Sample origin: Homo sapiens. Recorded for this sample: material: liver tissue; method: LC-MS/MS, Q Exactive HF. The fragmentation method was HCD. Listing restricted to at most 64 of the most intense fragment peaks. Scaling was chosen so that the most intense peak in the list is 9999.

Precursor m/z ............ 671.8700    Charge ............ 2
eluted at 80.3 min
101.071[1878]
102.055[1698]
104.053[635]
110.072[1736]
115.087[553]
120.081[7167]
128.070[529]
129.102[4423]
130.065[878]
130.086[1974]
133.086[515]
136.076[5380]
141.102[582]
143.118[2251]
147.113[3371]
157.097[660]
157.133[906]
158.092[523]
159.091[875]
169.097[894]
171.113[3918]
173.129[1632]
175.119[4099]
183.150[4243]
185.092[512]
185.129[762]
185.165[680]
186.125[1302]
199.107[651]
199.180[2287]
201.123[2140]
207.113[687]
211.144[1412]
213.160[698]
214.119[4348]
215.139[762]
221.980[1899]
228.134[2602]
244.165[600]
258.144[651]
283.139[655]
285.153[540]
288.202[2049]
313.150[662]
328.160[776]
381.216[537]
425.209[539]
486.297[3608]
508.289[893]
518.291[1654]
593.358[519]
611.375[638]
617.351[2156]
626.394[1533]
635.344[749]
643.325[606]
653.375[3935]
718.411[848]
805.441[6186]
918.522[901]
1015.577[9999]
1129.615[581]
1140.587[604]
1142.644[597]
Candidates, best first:
  [Carbamyl]-GLNPISTVTELR (secure, 99%)
Mods: carbamylation on the N-terminus
Precursor mass error: +0.2 ppm
Share of listed intensity explained: 33%
Bond coverage: 9 of 11
Annotation: [(1015.577, "y9"), (805.441, "y7"), (214.119, "b2"), (175.119, "y1"), (617.351, "y5"), (288.202, "y2"), (102.055, "imm. E"), (518.291, "y4"), (186.125, "a2"), (918.522, "y8"), (508.289, "y9++"), (718.411, "y6"), (328.160, "b3"), (1129.615, "y10"), (425.209, "b4"), (158.092, "y1-NH3")]